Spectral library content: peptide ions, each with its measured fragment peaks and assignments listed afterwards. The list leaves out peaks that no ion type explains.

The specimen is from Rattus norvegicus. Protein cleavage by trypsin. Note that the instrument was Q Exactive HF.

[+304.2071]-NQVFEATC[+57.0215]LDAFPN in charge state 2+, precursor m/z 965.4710
120.081	19	F immonium
213.087	13	y2-17
217.134	2	int. FP-28
230.114	100	y2
245.129	3	int. FP
246.127	3	int. C[+57.0215]L-28
262.086	6	int. TC[+57.0215]
274.122	3	int. C[+57.0215]L
277.118	8	int. FE
305.215	5	tag ion
348.155	2	int. FEA
377.182	9	y3
389.149	13	int. C[+57.0215]LD
419.257	6	b1
431.193	3	y4-17
490.197	7	int. TC[+57.0215]LD
547.317	19	b2
618.389	6	a3
646.385	54	b3
793.453	48	b4
894.500	4	a5
922.495	63	b5
993.533	46	b6
1066.587	2	a7
1076.571	11	b7-18
1094.581	30	b7
1226.616	3	a8
1236.601	4	b8-18
1254.612	8	b8
1464.712	4	b10-18
1482.724	19	b10
1553.760	10	b11
1672.836	3	a12
1700.829	2	b12
P(correct): 0.99

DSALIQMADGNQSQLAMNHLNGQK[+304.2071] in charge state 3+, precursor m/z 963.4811
110.071	7	H immonium
185.056	21	b2-18
242.150	13	int. IQ
256.093	100	b3-18
274.103	69	b3
305.214	11	tag ion
359.192	15	a4
369.177	7	b4-18
387.187	69	b4
451.320	41	y1
500.271	14	b5
636.400	30	y3
750.443	51	y4
863.528	33	y5
1000.587	33	y6
1097.603	8	y7-17
1114.629	31	y7
1228.644	10	y8-17
1245.668	36	y8
1299.682	10	y9-17
1316.707	50	y9
1412.765	7	y10-17
1429.791	27	y10
1540.825	12	y11-17
1557.849	10	y11
1627.856	9	y12-17
1644.881	29	y12
1754.915	13	y13-18
1772.939	9	y13
1886.982	7	y14
1926.964	8	y15-17
1944.004	33	y15
2042.008	13	y16-17
2059.032	23	y16
2113.045	17	y17-17
2130.068	35	y17
2243.081	17	y18-18
2261.108	24	y18
2372.143	29	y19-17
2389.160	9	y19
2502.256	8	y20
P(correct): 0.99